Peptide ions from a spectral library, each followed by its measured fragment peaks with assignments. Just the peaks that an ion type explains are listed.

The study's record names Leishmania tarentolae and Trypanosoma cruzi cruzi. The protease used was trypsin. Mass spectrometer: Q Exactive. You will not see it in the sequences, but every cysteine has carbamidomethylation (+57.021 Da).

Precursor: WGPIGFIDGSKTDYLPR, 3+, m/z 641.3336
155.082	12	int. GP
159.092	65	immonium W
175.119	14	y1
183.149	44	int. PI-CO
211.144	12	int. PI
255.145	8	y2-NH3
268.165	11	int. GPI
272.171	16	y2
518.774	20	y9++
548.319	39	y4
560.298	16	y15+++
576.285	13	y10++
632.833	19	y11++
635.655	9	precursor-NH3+++
663.344	13	y5
706.371	13	y12++
734.876	100	y13++
764.395	42	y6
791.419	30	y14++
839.943	29	y15++
868.454	51	y16++
892.486	10	y7
979.516	9	y8
1036.542	29	y9
1151.572	52	y10
1264.648	23	y11
1468.729	14	y13
Confidence: 0.99

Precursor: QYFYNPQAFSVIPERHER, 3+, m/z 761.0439
175.119	53	y1
219.113	10	int. AF
226.119	20	int. PQ
264.134	100	a2
274.118	69	b2-H2O
278.113	19	int. YN
283.144	30	int. YF-CO
292.129	50	b2
297.155	15	int. PQA
311.139	19	int. YF
421.187	23	b3-H2O
422.171	40	b3-NH3
425.180	11	int. FYN
439.198	40	b3
441.220	14	y3
584.251	8	b4-H2O
597.322	13	y4
670.860	10	y11++
698.294	18	b5-H2O
755.034	10	precursor-H2O+++
783.412	78	y13++
806.391	24	y6-NH3
823.418	13	y6
840.434	37	y14++
919.469	11	y7-NH3
921.965	25	y15++
995.501	35	y16++
1105.566	9	y9-NH3
Confidence: 0.99

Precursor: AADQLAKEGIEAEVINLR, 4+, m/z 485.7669
143.081	12	b2
175.119	18	y1
200.139	13	int. AK
201.086	13	int. EA
228.135	10	int. IN
244.092	19	int. DQ
258.108	12	b3
271.175	7	y2-NH3
288.203	15	y2
315.131	6	int. ADQ
385.220	14	y3-NH3
386.166	12	b4
402.245	73	y3
482.220	5	b5-NH3
499.254	7	b5
515.329	100	y4
552.281	6	b6-H2O
563.788	10	b11++
570.285	6	b6
614.398	35	y5
743.437	13	y6
809.412	5	b8-H2O
814.480	10	y7
884.448	17	b9
997.536	10	b10
1126.585	6	b11
Confidence: 0.99

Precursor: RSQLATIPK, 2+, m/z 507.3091
74.061	10	immonium T
84.081	19	immonium K-NH3
86.097	37	immonium L/I
101.072	3	immonium Q
101.108	7	immonium K
129.102	25	y1-H2O
130.087	4	y1-NH3
147.113	21	y1
226.155	20	y2-H2O
227.139	3	y2-NH3
244.166	100	y2
357.249	2	y3
485.284	2	b4
556.320	3	b5
629.374	3	a6
639.357	6	b6-H2O
657.369	21	b6
742.458	31	a7
770.453	38	b7
Confidence: 0.99

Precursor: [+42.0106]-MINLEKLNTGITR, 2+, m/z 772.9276
146.062	18	a1
175.118	22	y1
228.133	78	int. IN
259.140	11	y2-NH3
287.141	42	b2
357.176	13	int. NLE
401.184	63	b3
446.271	13	y4
451.771	16	y8++
514.272	16	b4
547.312	13	y5
572.837	14	y10++
629.858	29	y11++
661.365	55	y6
686.396	31	y12++
764.414	26	precursor-NH3++
902.539	100	y8
1031.580	88	y9
1144.657	37	y10
1241.672	17	y11-NH3
Confidence: 0.99